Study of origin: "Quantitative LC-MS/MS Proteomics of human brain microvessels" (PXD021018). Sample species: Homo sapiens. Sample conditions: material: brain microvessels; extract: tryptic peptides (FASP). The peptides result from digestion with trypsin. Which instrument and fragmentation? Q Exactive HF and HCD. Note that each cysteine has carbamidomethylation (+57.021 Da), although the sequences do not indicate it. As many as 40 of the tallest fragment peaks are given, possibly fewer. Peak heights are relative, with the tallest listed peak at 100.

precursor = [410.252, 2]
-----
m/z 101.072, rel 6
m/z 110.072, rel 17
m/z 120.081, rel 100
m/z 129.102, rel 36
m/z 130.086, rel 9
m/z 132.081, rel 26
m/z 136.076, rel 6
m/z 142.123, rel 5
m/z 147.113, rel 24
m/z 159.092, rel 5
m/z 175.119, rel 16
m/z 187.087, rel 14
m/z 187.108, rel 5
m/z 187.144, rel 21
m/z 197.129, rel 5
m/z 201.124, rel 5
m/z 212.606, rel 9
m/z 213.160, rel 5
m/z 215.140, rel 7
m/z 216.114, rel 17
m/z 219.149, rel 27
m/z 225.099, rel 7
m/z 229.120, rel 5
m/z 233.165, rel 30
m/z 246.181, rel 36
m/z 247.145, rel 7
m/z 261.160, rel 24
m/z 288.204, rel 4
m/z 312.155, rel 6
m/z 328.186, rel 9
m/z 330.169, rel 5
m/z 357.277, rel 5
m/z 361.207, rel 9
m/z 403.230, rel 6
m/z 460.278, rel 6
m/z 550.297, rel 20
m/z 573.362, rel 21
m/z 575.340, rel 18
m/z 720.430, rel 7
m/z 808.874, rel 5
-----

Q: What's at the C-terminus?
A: Lysine, symbol K.

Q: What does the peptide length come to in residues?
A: A total of 7 residues.

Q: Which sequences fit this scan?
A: VFIVDVK
Assignment confidence: confident

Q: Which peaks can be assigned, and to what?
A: F immonium 120.081 | y1-H2O 129.102 | y1-NH3 130.086 | y1 147.113 | internal IV 213.160 | a2 219.149 | internal FI-CO 233.165 | y2 246.181 | b2 247.145 | internal FI 261.160 | internal IVD 328.186 | y3 361.207 | y4 460.278 | y5 573.362 | y6 720.430

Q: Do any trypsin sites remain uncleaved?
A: No missed sites.